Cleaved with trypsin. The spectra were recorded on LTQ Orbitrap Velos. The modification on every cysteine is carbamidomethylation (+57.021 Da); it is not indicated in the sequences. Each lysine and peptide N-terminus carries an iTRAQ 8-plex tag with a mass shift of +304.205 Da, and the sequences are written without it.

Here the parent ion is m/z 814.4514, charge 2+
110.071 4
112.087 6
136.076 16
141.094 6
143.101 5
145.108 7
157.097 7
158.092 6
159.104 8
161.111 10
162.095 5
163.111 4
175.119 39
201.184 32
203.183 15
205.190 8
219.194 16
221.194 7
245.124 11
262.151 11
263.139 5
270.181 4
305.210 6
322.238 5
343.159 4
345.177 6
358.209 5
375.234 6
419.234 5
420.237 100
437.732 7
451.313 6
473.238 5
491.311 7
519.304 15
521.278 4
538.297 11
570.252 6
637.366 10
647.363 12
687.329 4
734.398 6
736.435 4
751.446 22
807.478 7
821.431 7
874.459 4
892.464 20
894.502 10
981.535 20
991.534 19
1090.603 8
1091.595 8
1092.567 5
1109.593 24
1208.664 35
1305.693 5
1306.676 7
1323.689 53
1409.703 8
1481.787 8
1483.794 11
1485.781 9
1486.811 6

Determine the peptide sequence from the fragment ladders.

The neutral mass calculated from the precursor m/z 814.4514 and charge 2+ is 1626.888 Da.

Beginning at water plus a proton (19.018), read the y ions from the C-terminus:
y1 175.119: +156.101 = R
y2 262.151: +87.032 = S
y3 375.234: +113.083 = L/I
y4 538.297: +163.063 = Y
y5 637.366: +99.069 = V
y6 736.435: +99.069 = V
y7 807.478: +71.043 = A
y8 894.502: +87.024 = S
y9 981.535: +87.033 = S
y10 1109.593: +128.058 = Q
y11 1208.664: +99.071 = V
Taking the last y ion from MH+ leaves 419.23 = D with the terminal +304.21

b series | from N-terminus | start H+ (1.007):
b1 420.237: +419.230 = D with the terminal +304.21
b2 519.304: +99.067 = V
b3 647.363: +128.059 = Q
b4 734.398: +87.035 = S
b5 821.431: +87.033 = S
b6 892.464: +71.033 = A
b7 991.534: +99.070 = V
b8 1090.603: +99.069 = V

Calculated mass 1626.888 Da; matched peptide DVQSSAVVYISR. Telling L from I takes more than these masses.

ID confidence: very high, 99%
Marked peaks: 112.087 = R-NH3 immonium | 136.076 = Y immonium | 158.092 = y1-NH3 | 175.119 = y1 | 245.124 = y2-NH3 | 262.151 = y2 | 263.139 = int. VY | 270.181 = int. AVV | 305.210 = tag ion | 345.177 = int. SSAV | 358.209 = y3-NH3 | 375.234 = y3 | 420.237 = b1 | 491.311 = a2 | 519.304 = b2 | 538.297 = y4 | 637.366 = y5 | 647.363 = b3 | 734.398 = b4 | 736.435 = y6 | 807.478 = y7 | 821.431 = b5 | 874.459 = b6-H2O | 892.464 = b6 | 894.502 = y8 | 981.535 = y9 | 991.534 = b7 | 1090.603 = b8 | 1092.567 = y10-NH3 | 1109.593 = y10 | 1208.664 = y11